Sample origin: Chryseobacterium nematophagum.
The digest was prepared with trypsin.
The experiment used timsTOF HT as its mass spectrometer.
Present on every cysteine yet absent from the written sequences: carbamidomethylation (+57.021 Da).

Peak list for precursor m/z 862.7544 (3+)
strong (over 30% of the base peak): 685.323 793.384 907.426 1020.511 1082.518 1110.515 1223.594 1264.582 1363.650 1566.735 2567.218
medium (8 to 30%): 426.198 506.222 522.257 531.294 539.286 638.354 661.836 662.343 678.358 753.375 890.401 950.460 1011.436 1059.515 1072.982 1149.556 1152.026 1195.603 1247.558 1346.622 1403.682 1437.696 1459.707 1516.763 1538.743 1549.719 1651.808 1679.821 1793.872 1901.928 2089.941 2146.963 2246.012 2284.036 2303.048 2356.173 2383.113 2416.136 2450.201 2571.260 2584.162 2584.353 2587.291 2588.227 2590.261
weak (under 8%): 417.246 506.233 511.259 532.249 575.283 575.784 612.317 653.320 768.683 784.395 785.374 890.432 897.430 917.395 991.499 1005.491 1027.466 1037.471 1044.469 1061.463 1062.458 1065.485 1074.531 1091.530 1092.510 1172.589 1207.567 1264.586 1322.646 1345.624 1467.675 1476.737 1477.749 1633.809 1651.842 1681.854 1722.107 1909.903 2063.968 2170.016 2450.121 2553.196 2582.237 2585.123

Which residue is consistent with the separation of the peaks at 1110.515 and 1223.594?
Gap: 113.079 | Match: leucine or isoleucine (L/I) | Residue mass: 113.084

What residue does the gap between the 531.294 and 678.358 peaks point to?
The two peaks differ by 147.064; this matches phenylalanine (F), residue mass 147.068.

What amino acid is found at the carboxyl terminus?
It is lysine (K).

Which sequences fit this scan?
1) YKTEYPDNVIVDELNDFNNVGK | very high

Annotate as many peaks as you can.
* 417.246 = y4
* 426.198 = int(PDNV)
* 506.222 = b8²⁺
* 522.257 = b4
* 531.294 = y5
* 539.286 = int(PDNVI)
* 575.283 = y10²⁺
* 575.784 = y10²⁺ iso1
* 638.354 = int(PDNVIV)
* 653.320 = b11-NH3²⁺
* 661.836 = b11²⁺
* 662.343 = b11²⁺ iso1
* 678.358 = y6
* 685.323 = b5
* 793.384 = y7
* 890.401 = y8-NH3
* 897.430 = b15²⁺
* 907.426 = y8
* 1011.436 = b8
* 1020.511 = y9
* 1082.518 = a9
* 1092.510 = b9-H2O
* 1110.515 = b9
* 1149.556 = y10
* 1195.603 = a10
* 1223.594 = b10
* 1247.558 = y11-NH3
* 1264.582 = y11
* 1345.624 = y12-H2O
* 1346.622 = y12-NH3
* 1363.650 = y12
* 1437.696 = b12
* 1459.707 = y13-NH3
* 1476.737 = y13
* 1477.749 = y13 iso1
* 1538.743 = a13
* 1549.719 = b13-NH3
* 1566.735 = b13
* 1679.821 = b14
* 1793.872 = b15
* 1901.928 = y17
* 2170.016 = b18
* 2284.036 = b19
* 2383.113 = b20

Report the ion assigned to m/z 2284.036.
m/z 2284.036 is due to b19, that is, the first 19 residues (YKTEYPDNVIVDELNDFNN), charge 1+.

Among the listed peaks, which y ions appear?
y4, y5, y6, y7, y8, y9, y10, y11, y12, y13 and y17.

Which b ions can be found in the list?
b4, b5, b8, b9, b10, b11, b12, b13, b14, b15, b18, b19 and b20.